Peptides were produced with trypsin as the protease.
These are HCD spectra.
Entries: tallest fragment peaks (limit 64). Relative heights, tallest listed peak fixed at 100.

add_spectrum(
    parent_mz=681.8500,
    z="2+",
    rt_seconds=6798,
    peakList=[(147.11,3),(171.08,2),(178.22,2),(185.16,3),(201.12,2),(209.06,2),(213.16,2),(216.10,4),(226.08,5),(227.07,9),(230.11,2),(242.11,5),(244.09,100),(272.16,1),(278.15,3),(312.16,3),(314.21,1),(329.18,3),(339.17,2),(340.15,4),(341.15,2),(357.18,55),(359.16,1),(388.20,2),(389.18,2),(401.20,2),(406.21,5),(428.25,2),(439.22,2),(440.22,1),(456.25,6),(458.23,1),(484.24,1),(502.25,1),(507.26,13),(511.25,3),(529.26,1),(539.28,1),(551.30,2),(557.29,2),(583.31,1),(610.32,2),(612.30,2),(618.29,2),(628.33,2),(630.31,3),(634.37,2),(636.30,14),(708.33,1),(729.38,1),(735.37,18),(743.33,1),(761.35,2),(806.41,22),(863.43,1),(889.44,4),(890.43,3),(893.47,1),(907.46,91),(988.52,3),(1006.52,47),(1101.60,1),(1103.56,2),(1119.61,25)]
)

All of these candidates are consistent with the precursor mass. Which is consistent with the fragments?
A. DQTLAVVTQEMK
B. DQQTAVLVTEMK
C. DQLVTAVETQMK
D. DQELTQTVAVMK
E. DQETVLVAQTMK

Choose C, DQLVTAVETQMK. Matched b and y fragment ions: 9 for A, 4 for B, 15 for C, 4 for D and 5 for E.

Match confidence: near certain, 99%
Peak identities:
- b2, 244.09
- y8, 907.46
- b3, 357.18
- y9, 1006.52
- y10, 1119.61
- y7, 806.41
- y6, 735.37
- y5, 636.30
- y4, 507.26
- b2-17, 227.07
- b4, 456.25
- b2-18, 226.08
- y3, 406.21
- b3-17, 340.15
- y8-18, 889.44
- a2, 216.10
- y2, 278.15
- y9-18, 988.52
- LV-28 internal, 185.16
- y8-17, 890.43
- y1, 147.11
- a3, 329.18
- TAVE internal, 401.20
- b6-18, 610.32
- y3-17, 389.18
- b5, 557.29
- y3-18, 388.20
- a4, 428.25
- LV internal, 213.16
- y5-18, 618.29
- VT internal, 201.12
- ETQ-18 internal, 341.15
- b3-18, 339.17
- b4-17, 439.22
- TQ internal, 230.11
- b6, 628.33
- y10-18^2, 551.30
- LVT internal, 314.21
- ETQ internal, 359.16
- y10-18, 1101.60
- b5-18, 539.28
- VTA internal, 272.16
- VETQ internal, 458.23